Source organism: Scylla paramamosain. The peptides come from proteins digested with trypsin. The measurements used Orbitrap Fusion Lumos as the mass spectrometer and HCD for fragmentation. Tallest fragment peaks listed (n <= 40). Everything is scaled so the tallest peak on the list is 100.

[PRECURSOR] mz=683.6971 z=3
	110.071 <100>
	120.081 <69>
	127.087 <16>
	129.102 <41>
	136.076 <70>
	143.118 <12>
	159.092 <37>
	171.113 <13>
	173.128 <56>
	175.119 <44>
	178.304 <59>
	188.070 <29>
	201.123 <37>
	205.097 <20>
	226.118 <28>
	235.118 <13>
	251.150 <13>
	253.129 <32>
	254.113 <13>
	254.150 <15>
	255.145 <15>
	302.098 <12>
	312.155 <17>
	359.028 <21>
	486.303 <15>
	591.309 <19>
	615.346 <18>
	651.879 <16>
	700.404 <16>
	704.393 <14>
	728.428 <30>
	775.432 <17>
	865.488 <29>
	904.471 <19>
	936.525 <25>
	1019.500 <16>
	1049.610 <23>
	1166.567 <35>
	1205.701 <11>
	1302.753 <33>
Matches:
- [Formyl]-NKYDTPPGVLAHLETLPR 85%
Molecular formula: C92H145N25O28
Share of listed intensity explained: 46%
Matched peaks:
175.119 y1
486.303 y4
615.346 y5
728.428 y6
865.488 y7
936.525 y8
1049.610 y9
1205.701 y11
1302.753 y12
651.879 y12^2+
700.404 y13^2+
136.076 b2^2+
255.145 y2-NH3
253.129 b2-H2O
254.113 b2-NH3
251.150 int HL
254.150 int PGV
110.071 imm. H